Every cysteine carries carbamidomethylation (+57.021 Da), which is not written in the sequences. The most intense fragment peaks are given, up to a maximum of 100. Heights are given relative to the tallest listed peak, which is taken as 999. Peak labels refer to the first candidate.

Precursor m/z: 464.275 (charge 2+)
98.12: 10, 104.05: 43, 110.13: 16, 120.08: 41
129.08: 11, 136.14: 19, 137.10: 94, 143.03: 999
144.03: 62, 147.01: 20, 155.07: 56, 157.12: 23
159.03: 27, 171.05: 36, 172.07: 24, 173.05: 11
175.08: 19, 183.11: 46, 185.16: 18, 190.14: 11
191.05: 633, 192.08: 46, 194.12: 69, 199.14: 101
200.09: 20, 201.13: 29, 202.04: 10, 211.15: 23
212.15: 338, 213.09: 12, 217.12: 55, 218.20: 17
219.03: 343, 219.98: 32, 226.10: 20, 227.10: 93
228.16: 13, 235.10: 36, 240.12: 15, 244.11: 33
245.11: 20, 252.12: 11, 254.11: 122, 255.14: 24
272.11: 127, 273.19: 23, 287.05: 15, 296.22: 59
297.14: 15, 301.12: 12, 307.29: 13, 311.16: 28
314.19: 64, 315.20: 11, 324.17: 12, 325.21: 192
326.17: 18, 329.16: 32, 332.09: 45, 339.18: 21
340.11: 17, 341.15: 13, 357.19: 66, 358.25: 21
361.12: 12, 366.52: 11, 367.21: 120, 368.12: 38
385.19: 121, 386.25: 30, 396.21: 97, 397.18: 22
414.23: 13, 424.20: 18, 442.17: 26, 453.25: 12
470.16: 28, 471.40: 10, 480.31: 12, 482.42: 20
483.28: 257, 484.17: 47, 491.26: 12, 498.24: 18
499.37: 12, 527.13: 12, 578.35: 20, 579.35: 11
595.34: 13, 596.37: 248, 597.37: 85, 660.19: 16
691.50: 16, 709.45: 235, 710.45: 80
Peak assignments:
155.07	y1 +K[+8.0142]
212.15	y2 +G
325.21	y3 +I
396.21	y4 +A
483.28	y5 +S
596.37	y6 +L
709.45	y7 +L
219.03	b2 +SM
332.09	b3 +L
137.10	y1-H2O
194.12	y2-H2O
578.35	y6-H2O
201.13	b2-H2O
314.19	b3-H2O
191.05	a2
104.05	immonium M
397.18	y4 iso1
484.17	y5 iso1
597.37	y6 iso1
710.45	y7 iso1
Suggested sequence: SMLLSAIGK[+8.0142] (confidence 0.99)
Formula: C34[13C]6H74N8[15N]2O12S; Calculated mass: 926.5350 Da; Neutral mass: 926.535 Da

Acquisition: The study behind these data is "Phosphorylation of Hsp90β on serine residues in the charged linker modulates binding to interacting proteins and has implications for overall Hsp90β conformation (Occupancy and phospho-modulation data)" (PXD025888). Species sampled: Homo sapiens. Mass spectrometer used: Orbitrap Fusion. The fragment scans are low resolution (about ±0.5 m/z).